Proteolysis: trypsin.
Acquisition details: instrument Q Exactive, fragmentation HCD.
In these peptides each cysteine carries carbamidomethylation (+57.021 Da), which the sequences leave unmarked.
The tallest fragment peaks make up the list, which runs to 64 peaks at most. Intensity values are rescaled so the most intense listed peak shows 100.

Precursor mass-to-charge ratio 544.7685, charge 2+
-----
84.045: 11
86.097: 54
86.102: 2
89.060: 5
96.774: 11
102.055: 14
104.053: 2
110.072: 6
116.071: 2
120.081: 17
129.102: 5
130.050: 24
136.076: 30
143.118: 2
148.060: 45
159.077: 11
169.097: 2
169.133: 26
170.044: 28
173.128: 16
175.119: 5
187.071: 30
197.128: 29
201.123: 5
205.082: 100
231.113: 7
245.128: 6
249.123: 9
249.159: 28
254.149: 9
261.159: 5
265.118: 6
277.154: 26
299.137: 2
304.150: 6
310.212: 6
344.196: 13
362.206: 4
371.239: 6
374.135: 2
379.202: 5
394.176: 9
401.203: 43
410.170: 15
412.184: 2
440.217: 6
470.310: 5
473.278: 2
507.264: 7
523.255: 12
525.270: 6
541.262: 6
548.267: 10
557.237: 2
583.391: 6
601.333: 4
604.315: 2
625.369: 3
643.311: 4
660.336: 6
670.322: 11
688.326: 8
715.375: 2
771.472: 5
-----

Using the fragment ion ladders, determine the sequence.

The precursor at m/z 544.7685, charge 2+, has a neutral mass of 1087.522 Da.

y ladder, starting at 19.018 for water plus a proton, read from the C-terminus:
y1 148.060: +129.042 = E
y2 205.082: +57.022 = G
y3 304.150: +99.068 = V
y4 401.203: +97.053 = P
y5 548.267: +147.064 = F
Spacing between the final y ion and MH+: 540.26 = residues left unassigned

b series (read from the N-terminus; start 1.007, a proton):
b2 277.154: +276.147 = a mass that would fit L/I + Y
b3 440.217: +163.063 = Y
b4 541.262: +101.045 = T
b5 688.326: +147.064 = F

Reading, N- to C-terminus: [gap 276.147]YTFPVGE (unresolved stretches are given as masses).

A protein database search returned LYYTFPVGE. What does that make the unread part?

LY accounts for the 276.147 gap (calc. 276.147).
Its calculated mass is 1087.523 Da, and the precursor gives 1087.522.

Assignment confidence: very high
Labelled peaks:
84.045 → immonium E-H2O
86.097 → immonium L/I
102.055 → immonium E
120.081 → immonium F
130.050 → y1-H2O
136.076 → immonium Y
148.060 → y1
169.133 → int(PV-CO)
187.071 → y2-H2O
197.128 → int(PV)
205.082 → y2
231.113 → int(TF-H2O)
245.128 → int(FP)
249.123 → int(TF)
249.159 → a2
254.149 → int(PVG)
265.118 → int(YT)
277.154 → b2
304.150 → y3
344.196 → int(FPV)
394.176 → int(YTF-H2O)
401.203 → y4
412.184 → int(YTF)
440.217 → b3
523.255 → b4-H2O
541.262 → b4
548.267 → y5
660.336 → a5
670.322 → b5-H2O
688.326 → b5